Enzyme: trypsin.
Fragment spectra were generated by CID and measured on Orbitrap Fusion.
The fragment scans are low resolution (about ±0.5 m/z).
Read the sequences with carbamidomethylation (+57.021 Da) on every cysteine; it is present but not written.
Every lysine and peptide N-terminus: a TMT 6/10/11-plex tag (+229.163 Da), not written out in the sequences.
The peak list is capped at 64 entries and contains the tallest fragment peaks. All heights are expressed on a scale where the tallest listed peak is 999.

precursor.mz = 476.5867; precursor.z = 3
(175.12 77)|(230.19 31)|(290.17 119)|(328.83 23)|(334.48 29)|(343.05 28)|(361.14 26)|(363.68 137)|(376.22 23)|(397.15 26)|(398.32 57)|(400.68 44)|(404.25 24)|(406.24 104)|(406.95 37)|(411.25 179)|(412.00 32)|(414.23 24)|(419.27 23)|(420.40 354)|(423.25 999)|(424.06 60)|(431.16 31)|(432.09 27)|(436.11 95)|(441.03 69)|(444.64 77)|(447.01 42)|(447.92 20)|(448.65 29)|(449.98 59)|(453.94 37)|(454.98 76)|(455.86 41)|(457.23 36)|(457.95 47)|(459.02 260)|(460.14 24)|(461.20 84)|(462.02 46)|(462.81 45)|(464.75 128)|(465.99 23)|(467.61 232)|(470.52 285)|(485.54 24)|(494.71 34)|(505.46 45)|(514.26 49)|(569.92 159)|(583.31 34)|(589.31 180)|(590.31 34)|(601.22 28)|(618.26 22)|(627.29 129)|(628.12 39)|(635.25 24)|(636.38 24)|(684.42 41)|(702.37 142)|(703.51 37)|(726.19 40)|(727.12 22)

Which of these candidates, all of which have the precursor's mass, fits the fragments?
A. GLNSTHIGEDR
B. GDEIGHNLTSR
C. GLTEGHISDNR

Answer: A

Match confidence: 99%
Assignments:
y1	175.12
y2	290.17
y3	419.27
y5	589.31
y6^2	363.68
y7^2	414.23
b3	514.26
b5	702.37
b6^2	420.40
b9^2	569.92
b10^2	627.29
b4-H2O	583.31
b6-H2O^2	411.25
y5 isotope	590.31
b5 isotope	703.51